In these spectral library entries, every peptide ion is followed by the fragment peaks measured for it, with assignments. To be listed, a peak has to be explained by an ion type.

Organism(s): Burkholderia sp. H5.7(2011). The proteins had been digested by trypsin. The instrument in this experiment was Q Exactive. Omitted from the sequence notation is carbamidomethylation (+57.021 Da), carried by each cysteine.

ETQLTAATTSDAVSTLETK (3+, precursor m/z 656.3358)
143.118;149 (internal-AV-CO)
147.113;215 (y1)
171.113;99 (internal-AV)
173.092;229 (internal-TA)
189.087;88 (internal-TS)
197.129;106 (internal-LT-H2O)
203.103;153 (a2)
213.087;194 (b2-H2O)
215.139;127 (internal-LT)
226.119;88 (internal-TAA-H2O)
230.114;123 (internal-TQ)
231.097;93 (b2)
244.130;112 (internal-TAA)
248.161;470 (y2)
274.103;138 (internal-SDA)
341.145;567 (b3-H2O)
359.197;202 (y3-H2O)
377.203;202 (y3)
454.230;119 (b4-H2O)
490.289;152 (y4)
555.277;191 (b5-H2O)
591.337;228 (y5)
626.318;215 (b6-H2O)
644.327;116 (b6)
660.357;93 (y6-H2O)
678.368;999 (y6)
697.348;103 (b7-H2O)
777.437;428 (y7)
798.396;107 (b8-H2O)
848.475;210 (y8)
963.500;209 (y9)
1050.528;157 (y10)
Probability correct: 99%